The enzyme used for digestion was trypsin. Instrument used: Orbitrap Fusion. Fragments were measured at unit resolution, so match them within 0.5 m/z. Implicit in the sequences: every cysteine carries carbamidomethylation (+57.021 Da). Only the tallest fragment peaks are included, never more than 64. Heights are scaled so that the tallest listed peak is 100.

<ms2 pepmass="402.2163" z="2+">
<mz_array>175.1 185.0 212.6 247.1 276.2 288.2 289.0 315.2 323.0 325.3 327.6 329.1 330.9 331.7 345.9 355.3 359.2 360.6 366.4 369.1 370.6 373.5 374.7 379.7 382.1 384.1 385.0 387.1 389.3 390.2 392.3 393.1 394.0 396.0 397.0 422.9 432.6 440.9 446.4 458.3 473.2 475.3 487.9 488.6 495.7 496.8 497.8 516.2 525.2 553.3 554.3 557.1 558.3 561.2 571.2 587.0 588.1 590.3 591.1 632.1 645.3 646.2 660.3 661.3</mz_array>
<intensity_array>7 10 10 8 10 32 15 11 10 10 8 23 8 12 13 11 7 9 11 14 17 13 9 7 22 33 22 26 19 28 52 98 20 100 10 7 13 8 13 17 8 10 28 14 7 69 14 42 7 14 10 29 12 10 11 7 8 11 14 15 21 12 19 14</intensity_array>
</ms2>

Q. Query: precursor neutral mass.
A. Neutral mass: 802.418 Da; formula: (m/z − 1.00728) × 2.

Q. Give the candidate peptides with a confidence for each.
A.
* TGEEVLR (probable, 90%)

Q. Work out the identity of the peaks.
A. 175.1 [y1+]; 288.2 [y2+ or b3+]; 387.1 [y3+]; 393.1 [prec-H2O++]; 516.2 [y4+ or b5+]; 645.3 [y5+]; 646.2 [y5+ 13C]

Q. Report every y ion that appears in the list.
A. y1, y3 and y5.

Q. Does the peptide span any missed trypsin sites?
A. There are none.

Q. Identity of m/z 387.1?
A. m/z 387.1, ion y3+, the last 3 residues (VLR), charge 1+.

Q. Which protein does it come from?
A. Desiccation-related protein PCC13-62 (KP509_19G026400, A0A8T2SIP3), residues 282 to 288.